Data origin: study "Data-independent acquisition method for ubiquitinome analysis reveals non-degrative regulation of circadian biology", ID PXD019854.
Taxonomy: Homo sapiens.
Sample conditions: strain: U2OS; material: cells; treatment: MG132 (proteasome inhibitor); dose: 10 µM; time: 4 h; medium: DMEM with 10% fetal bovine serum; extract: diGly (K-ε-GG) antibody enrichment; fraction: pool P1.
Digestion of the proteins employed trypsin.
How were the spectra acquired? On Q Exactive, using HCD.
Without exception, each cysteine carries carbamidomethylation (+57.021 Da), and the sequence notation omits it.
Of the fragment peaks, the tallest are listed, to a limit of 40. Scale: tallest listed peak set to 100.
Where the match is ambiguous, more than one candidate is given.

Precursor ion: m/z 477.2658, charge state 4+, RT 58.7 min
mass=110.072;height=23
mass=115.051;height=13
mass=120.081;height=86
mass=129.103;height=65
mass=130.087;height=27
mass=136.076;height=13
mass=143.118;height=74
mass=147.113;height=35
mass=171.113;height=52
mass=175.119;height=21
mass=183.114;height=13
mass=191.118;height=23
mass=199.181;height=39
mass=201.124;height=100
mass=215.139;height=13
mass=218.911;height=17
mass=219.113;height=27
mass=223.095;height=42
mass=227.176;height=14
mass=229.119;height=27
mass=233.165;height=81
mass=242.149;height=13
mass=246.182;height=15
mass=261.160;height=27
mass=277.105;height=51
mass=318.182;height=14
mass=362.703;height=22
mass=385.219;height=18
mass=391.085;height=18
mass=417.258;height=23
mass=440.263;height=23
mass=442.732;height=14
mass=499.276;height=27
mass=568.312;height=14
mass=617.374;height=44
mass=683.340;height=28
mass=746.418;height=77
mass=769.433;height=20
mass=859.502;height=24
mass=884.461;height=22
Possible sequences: {"DIKPDNLLLDSK(+114.04)GHVK": 0.99}
Modifications: a diglycine remnant of ubiquitin on K12
Error: +1.1 ppm
Share of listed intensity explained: 34%
Bonds covered: 8 of 15
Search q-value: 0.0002
Protein match: Serine/threonine-protein kinase 38 (STK38, Q15208)
Location: 212-227
Matched peaks:
a2+ 201.124
y1-H2O+ 129.103
y1+ 147.113
b6+ 683.340
y1-NH3+ 130.087
y8++ 499.276
b2+ 229.119
y4+ 440.263
imm H 110.072
y7+ 884.461
y6+ 769.433
y6++ 385.219
y2+ 246.182
y7++ 442.732